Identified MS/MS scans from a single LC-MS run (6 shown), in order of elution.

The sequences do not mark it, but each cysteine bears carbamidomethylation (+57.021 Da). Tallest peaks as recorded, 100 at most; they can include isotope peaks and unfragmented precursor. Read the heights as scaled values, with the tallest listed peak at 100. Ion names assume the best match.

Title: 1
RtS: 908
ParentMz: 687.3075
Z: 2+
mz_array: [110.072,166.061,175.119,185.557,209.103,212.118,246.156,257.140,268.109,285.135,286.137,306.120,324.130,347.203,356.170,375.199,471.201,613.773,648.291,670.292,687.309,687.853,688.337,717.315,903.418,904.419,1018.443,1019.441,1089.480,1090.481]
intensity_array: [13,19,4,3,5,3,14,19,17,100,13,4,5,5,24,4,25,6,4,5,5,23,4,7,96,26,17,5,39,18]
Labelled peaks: 110.072 immonium H; 175.119 y1; 209.103 internal HA; 246.156 y2; 257.140 a2; 285.135 b2; 286.137 b2 M+1; 324.130 internal HAD; 356.170 b3; 375.199 y3; 471.201 b4; 613.773 y12++; 648.291 y6; 687.309 parent++; 903.418 y9; 904.419 y9 M+1; 1018.443 y10; 1019.441 y10 M+1; 1089.480 y11; 1090.481 y11 M+1
Possible peptides:
1. FHADPSATGDEAR (secure)
PTMs: none
Formula: C57H84N18O22
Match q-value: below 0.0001
From protein: Helicase domain protein (Pden_1828, A1B331)
Location: 507-519

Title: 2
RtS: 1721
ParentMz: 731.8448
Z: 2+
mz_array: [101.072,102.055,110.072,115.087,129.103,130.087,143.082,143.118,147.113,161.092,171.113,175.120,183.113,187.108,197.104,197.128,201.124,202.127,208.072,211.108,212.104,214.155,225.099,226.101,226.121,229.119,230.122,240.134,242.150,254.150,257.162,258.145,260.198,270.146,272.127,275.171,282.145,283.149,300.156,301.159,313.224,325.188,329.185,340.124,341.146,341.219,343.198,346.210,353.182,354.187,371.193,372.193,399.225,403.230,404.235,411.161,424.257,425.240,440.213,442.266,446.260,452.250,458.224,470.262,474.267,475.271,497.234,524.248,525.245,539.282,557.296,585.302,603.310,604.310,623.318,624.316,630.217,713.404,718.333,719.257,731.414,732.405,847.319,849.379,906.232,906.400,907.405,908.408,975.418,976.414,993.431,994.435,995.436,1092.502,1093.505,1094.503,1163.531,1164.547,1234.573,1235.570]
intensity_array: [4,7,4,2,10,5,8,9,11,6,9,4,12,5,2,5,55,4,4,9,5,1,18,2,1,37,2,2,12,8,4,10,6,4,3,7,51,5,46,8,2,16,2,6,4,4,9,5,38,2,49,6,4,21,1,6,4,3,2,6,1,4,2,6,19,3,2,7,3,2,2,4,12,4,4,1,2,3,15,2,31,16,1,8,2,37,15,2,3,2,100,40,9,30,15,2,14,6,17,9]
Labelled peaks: 101.072 immonium Q; 102.055 a1; 115.087 internal AA-CO; 129.103 y1-H2O; 130.087 y1-NH3; 143.082 internal AA; 143.118 internal VA-CO; 147.113 y1; 171.113 internal VA; 187.108 internal VS; 201.124 a2; 202.127 a2 M+1; 211.108 b2-H2O; 229.119 b2; 230.122 b2 M+1; 242.150 internal VAA; 257.162 y2-H2O; 258.145 y2-NH3; 275.171 y2; 282.145 b3-H2O; 283.149 b3-H2O M+1; 300.156 b3; 301.159 b3 M+1; 329.185 y3-NH3; 341.219 internal VAAV; 343.198 a4; 346.210 y3; 353.182 b4-H2O; 354.187 b4-H2O M+1; 371.193 b4; 372.193 b4 M+1; 403.230 y4; 404.235 y4 M+1; 442.266 a5; 452.250 b5-H2O; 470.262 b5; 474.267 y5; 475.271 y5 M+1; 539.282 b6-H2O; 557.296 b6; 585.302 y6-H2O; 603.310 y6; 604.310 y6 M+1; 718.333 y7; 849.379 y8; 906.400 y9; 907.405 y9 M+1; 908.408 y9 M+2; 975.418 y10-H2O; 976.414 y10-H2O M+1; 993.431 y10; 994.435 y10 M+1; 995.436 y10 M+2; 1092.502 y11; 1093.505 y11 M+1; 1094.503 y11 M+2; 1163.531 y12; 1234.573 y13; 1235.570 y13 M+1
Possible peptides:
1. EVAAVSGMDEAGAQK (secure)
PTMs: none
Formula: C59H99N17O24S
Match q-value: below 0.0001
From protein: Transcriptional regulator, CarD family (Pden_1825, A1B328)
Location: 144-158

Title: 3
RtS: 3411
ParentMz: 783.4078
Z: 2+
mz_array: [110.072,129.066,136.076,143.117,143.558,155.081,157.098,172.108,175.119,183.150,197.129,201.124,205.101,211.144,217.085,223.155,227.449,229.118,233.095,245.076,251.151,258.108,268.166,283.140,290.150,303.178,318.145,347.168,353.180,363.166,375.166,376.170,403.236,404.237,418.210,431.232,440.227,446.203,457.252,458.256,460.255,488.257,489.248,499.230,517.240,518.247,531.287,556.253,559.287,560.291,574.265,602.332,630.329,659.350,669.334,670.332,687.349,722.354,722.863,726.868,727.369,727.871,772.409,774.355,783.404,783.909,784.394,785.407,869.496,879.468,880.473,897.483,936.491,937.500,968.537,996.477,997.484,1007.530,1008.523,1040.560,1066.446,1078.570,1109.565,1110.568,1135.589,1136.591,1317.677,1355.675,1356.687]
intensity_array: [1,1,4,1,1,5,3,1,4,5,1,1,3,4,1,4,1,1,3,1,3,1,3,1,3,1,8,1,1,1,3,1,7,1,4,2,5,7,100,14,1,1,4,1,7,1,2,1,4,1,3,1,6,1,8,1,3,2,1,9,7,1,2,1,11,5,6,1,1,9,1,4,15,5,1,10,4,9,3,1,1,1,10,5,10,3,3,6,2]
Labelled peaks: 129.066 internal GA; 136.076 immonium Y; 155.081 internal PG; 175.119 y1; 183.150 a2; 211.144 b2; 268.166 b3; 283.140 internal PGQ; 303.178 y2; 318.145 internal PGY; 363.166 internal YGAA; 375.166 internal PGYG; 376.170 internal PGYG M+1; 403.236 a4; 404.237 a4 M+1; 431.232 b4; 440.227 y4-NH3; 446.203 internal PGYGA; 457.252 y4; 458.256 y4 M+1; 460.255 a5; 488.257 b5; 517.240 internal PGYGAA; 518.247 internal PGYGAA M+1; 559.287 b6; 560.291 b6 M+1; 602.332 a7; 630.329 b7; 659.350 a8; 669.334 y6; 670.332 y6 M+1; 687.349 b8; 726.868 y15++; 727.369 y15++ M+1; 727.871 y15++ M+2; 783.404 parent++; 783.909 parent++ M+1; 869.496 a10; 879.468 y8; 880.473 y8 M+1; 897.483 b10; 936.491 y9; 937.500 y9 M+1; 1007.530 y10; 1078.570 y11; 1109.565 b12; 1110.568 b12 M+1; 1135.589 y12; 1136.591 y12 M+1; 1355.675 y14; 1356.687 y14 M+1
Possible peptides:
1. IPGYGAAGPLPDPGQR (secure)
PTMs: none
Formula: C70H108N20O21
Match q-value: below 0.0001
From protein: UBA/THIF-type NAD/FAD binding protein (Pden_0037, A1AY10)
Location: 269-284

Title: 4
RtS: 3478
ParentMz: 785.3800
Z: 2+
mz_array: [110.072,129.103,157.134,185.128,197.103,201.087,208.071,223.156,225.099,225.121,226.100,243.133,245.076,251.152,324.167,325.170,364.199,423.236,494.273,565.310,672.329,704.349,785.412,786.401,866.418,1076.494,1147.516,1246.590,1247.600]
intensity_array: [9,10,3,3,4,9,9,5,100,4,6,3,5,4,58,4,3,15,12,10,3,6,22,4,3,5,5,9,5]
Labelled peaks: 110.072 immonium H; 197.103 a2; 201.087 y2-H2O; 225.099 b2; 226.100 b2 M+1; 243.133 internal LE; 245.076 internal ED; 324.167 b3; 325.170 b3 M+1; 423.236 b4; 494.273 b5; 565.310 b6; 704.349 y6; 866.418 b8; 1076.494 y9; 1246.590 y11; 1247.600 y11 M+1
Possible peptides:
1. SHVVAAWDKLEDEA (probable)
PTMs: none
Formula: C69H104N18O24
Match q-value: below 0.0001
From protein: Cobyrinic acid a,c-diamide synthase (Pden_2913, A1B653)
Location: 421-434

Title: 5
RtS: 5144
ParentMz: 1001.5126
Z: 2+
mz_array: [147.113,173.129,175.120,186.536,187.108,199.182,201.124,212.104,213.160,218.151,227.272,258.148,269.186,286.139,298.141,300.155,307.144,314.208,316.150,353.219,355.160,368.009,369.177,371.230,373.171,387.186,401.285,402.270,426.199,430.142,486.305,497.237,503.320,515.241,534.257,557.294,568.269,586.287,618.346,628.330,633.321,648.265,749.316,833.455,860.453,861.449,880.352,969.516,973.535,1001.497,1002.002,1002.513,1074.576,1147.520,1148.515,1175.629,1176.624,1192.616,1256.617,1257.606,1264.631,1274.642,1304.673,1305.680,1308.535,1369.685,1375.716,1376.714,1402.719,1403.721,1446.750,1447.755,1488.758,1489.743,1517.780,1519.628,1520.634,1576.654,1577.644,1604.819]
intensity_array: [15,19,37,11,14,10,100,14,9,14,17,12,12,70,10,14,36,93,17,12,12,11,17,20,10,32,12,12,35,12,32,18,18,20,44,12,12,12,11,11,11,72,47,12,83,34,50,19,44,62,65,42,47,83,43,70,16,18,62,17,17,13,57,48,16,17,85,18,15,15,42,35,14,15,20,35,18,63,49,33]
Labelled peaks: 175.120 y1; 187.108 a2; 298.141 b3-H2O; 316.150 b3; 369.177 b4-H2O; 387.186 b4; 486.305 y4; 534.257 b5; 633.321 b6; 833.455 y7; 860.453 b9; 861.449 b9 M+1; 1256.617 y12; 1369.685 y13
Possible peptides:
1. DVTAFVLGGHGDTM[Oxidation]VPLTR (probable)
PTMs: oxidation on M14
Formula: C87H140N24O28S
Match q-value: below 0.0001
From protein: Malate dehydrogenase (mdh, A1AZH9)
Location: 167-185

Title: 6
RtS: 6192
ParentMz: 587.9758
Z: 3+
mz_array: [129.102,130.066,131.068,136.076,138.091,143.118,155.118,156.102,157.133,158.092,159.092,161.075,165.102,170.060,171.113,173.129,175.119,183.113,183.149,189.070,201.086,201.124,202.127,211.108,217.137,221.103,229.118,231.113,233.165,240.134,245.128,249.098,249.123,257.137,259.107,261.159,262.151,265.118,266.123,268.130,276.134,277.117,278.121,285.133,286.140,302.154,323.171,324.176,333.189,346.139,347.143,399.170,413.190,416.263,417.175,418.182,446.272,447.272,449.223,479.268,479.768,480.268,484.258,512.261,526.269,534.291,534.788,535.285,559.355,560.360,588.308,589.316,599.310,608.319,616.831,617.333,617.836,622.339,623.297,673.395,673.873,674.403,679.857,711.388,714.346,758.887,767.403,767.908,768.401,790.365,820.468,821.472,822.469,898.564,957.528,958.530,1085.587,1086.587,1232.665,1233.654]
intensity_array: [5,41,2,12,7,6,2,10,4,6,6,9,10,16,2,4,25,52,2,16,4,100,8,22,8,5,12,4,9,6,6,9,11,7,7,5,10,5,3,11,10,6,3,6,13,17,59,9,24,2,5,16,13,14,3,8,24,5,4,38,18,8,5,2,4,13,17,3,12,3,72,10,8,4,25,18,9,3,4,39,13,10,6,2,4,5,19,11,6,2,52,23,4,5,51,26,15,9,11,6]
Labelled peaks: 158.092 y1-NH3; 161.075 internal GM-CO; 175.119 y1; 189.070 internal GM; 201.124 a2; 202.127 a2 M+1; 211.108 b2-H2O; 229.118 b2; 233.165 internal IF-CO; 245.128 y2-NH3; 261.159 internal IF; 262.151 y2; 266.123 internal QH; 268.130 b3-H2O; 276.134 internal FQ; 285.133 internal HF; 286.140 b3; 302.154 internal GMI; 333.189 y3; 399.170 b4-H2O; 446.272 y4; 447.272 y4 M+1; 449.223 internal GMIF; 479.268 y8++; 479.768 y8++ M+1; 480.268 y8++ M+2; 512.261 internal HFNL; 534.291 y9-H2O++; 534.788 y9-NH3++; 535.285 y9-NH3++ M+1; 559.355 y5; 560.360 y5 M+1; 608.319 y10-NH3++; 616.831 y10++; 617.333 y10++ M+1; 617.836 y10++ M+2; 673.395 y6; 674.403 y6 M+1; 758.887 y13-NH3++; 767.403 y13++; 767.908 y13++ M+1; 820.468 y7; 821.472 y7 M+1; 822.469 y7 M+2; 957.528 y8; 958.530 y8 M+1; 1085.587 y9; 1086.587 y9 M+1; 1232.665 y10
Possible peptides:
1. EVGMIFQHFNLLASR (secure)
PTMs: none
Formula: C80H124N22O21S
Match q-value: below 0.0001
From protein: Cell division ATP-binding protein FtsE (Pden_4306, A1BA26)
Location: 117-131

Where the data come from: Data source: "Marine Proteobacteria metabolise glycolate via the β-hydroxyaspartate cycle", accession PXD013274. Organism: Paracoccus denitrificans PD1222. Experimental condition: strain: PD1222; material: cells; time: mid-exponential phase; extract: SDS lysate, tryptic peptides (SP3). The peptides come from proteins digested with trypsin. The instrument in this experiment was Q Exactive.